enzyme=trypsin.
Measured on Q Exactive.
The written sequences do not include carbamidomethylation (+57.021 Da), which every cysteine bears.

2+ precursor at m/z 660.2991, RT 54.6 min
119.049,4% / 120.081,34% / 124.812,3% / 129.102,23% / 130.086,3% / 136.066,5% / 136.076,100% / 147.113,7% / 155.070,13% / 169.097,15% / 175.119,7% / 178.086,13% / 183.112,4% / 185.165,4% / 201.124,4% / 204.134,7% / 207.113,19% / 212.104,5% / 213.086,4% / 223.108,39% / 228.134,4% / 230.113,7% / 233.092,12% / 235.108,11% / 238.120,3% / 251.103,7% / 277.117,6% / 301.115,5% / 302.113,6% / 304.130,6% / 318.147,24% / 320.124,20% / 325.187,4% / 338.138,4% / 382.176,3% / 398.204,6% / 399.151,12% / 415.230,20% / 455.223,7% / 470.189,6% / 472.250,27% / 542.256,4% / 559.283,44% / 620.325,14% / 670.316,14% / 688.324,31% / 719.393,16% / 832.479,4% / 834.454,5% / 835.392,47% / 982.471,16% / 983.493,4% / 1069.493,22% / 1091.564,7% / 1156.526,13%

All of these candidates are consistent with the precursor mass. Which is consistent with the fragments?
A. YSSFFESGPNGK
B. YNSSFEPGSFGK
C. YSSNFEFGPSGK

A, namely YSSFFESGPNGK.

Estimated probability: 99%
Assignments: y(1) (147.113), y(2) (204.134), y(4) (415.230), y(5) (472.250), y(6) (559.283), y(7) (688.324), y(8) (835.392), y(9) (982.471), y(10) (1069.493), y(11) (1156.526), b(2) (251.103), b(3) (338.138), y(1)-H2O (129.102), y(1)-NH3 (130.086), y(4)-NH3 (398.204), y(5)-NH3 (455.223), y(6)-NH3 (542.256), y(7)-H2O (670.316), b(2)-H2O (233.092), b(3)-H2O (320.124), a(2) (223.108), int. SF-CO (207.113), int. PN (212.104), int. SF (235.108), int. FE (277.117), int. SFF (382.176), imm. F (120.081), imm. Y (136.076)